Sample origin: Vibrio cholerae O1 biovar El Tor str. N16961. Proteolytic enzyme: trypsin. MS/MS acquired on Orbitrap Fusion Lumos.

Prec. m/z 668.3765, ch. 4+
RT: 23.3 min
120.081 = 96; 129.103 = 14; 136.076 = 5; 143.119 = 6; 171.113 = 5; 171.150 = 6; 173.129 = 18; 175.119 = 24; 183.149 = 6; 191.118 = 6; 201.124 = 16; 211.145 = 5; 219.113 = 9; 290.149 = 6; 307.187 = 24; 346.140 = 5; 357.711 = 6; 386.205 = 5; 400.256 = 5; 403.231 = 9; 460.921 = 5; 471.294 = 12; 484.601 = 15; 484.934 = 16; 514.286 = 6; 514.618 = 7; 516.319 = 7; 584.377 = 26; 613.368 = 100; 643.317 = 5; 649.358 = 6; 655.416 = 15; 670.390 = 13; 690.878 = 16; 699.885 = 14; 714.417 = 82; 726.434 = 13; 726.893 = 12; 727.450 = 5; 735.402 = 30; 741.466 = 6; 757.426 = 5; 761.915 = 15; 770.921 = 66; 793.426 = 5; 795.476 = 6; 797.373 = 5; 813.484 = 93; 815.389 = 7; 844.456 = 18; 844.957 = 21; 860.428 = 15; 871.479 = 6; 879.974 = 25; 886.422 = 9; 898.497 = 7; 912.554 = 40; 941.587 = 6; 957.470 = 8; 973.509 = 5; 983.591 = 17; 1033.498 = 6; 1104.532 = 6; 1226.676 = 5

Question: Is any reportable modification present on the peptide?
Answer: No.

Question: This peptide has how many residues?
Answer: Residues: 27.

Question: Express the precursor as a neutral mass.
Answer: Computed: 2669.477 Da. Method: (m/z − 1.00728) × 4.

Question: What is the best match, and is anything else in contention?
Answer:
1. KTVAAIAAGDKEAATAAFAVVTPILDR | firm, 99%

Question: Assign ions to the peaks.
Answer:
y1 175.119
y2 290.149
y3 403.231
y4 516.319
y5 613.368
y5(2+) 307.187
y6 714.417
y6(2+) 357.711
y7 813.484
y8 912.554
y9 983.591
b4 400.256
b5 471.294
b6 584.377
b7 655.416
b10 898.497
b13 1226.676
b14(2+) 649.358
b15(2+) 699.885
b16(2+) 735.402
b17(2+) 770.921
b17(3+) 514.286
b18(2+) 844.456
b19(2+) 879.974
y3-NH3 386.205
y7-H2O 795.476
b15-H2O(2+) 690.878
b16-NH3(2+) 726.893
b17-H2O(2+) 761.915
int VA-CO 143.119
int VA 171.113
int TV-CO 173.129
int PI-CO 183.149
int AF-CO 191.118
int TV 201.124
int PI 211.145
int AF 219.113
immonium F 120.081
b17(3+) M+1 514.618
b18(2+) M+1 844.957

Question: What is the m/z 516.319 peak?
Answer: It is y4 at m/z 516.319: the last 4 residues (ILDR), charge 1+.

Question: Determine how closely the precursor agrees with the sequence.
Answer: The m/z should be 668.3761 in theory, so the error is +0.6 ppm.

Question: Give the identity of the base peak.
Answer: The ion y5 gives the peak at m/z 613.368; it corresponds to the last 5 residues (PILDR), charge 1+.